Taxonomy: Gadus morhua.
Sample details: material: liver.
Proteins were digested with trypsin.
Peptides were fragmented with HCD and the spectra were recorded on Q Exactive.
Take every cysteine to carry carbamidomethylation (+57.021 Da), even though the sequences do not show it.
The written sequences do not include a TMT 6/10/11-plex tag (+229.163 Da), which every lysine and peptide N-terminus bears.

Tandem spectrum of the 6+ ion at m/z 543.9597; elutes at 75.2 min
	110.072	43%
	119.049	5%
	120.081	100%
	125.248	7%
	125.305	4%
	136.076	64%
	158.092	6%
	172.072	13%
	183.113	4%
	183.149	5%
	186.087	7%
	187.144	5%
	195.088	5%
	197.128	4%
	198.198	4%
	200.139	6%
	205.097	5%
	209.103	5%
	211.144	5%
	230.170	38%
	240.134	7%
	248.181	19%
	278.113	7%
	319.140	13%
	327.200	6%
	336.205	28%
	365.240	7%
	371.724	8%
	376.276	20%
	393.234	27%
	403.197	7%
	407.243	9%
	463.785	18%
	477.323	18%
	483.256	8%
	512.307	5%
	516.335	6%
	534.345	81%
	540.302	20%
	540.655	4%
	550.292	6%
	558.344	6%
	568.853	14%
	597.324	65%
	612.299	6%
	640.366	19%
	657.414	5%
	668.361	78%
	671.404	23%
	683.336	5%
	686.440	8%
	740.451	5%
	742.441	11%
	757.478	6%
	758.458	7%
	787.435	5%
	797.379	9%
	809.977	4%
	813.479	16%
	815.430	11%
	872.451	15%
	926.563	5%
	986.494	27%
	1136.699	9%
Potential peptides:
#1 YFGAFGNLYNAETIM[Oxidation]ANPLIAAHGTK 0.90
Share of listed intensity explained: 85%
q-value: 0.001
Assigned peaks:
H immonium 110.072
F immonium 120.081
Y immonium 136.076
int NA-CO 158.092
int GN 172.072
int PL-CO 183.149
int NA 186.087
int HG 195.088
int FG 205.097
int AH 209.103
int PL 211.144
whole tag 230.170
int YN 278.113
int FGN 319.140
y4-H2O^2 327.200
y4^2 336.205
a1 365.240
y5^2 371.724
y1 376.276
b1 393.234
y6^2 407.243
y7^2 463.785
y2 477.323
a2 512.307
y3-H2O 516.335
y3 534.345
b2 540.302
y9^2 568.853
b3 597.324
a4 640.366
b4 668.361
y4 671.404
y5 742.441
a5 787.435
y6 813.479
b5 815.430
b6 872.451
y7 926.563
b7 986.494
y9 1136.699